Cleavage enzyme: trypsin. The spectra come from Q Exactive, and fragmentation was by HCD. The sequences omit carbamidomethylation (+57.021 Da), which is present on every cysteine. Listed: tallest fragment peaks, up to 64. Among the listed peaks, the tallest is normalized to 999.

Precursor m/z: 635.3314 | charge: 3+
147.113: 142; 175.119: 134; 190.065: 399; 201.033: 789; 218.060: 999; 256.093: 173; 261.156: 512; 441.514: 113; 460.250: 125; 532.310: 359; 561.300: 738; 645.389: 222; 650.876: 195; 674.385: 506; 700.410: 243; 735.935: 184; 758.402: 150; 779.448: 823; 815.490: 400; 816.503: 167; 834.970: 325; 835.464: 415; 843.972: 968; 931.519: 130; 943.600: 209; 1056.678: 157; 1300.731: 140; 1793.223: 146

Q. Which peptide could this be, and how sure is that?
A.
1) GCESAVDELKGILGTLNK | 0.99

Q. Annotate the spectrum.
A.
  147.113 y1
  190.065 a2
  218.060 b2
  261.156 y2
  532.310 y5
  645.389 y6
  650.876 y12²⁺
  700.410 y13²⁺
  735.935 y14²⁺
  779.448 y15²⁺
  815.490 y8
  834.970 y16-H2O²⁺
  835.464 y16-NH3²⁺
  843.972 y16²⁺
  943.600 y9
  1056.678 y10
  1300.731 y12
Likely also present: AGKDLVSSLTSGLLTIGDR, 3+, precursor 635.02. Ions: y1 175.119, y4 460.250, y5 561.300, y6 674.385, b8 758.402, y9 931.519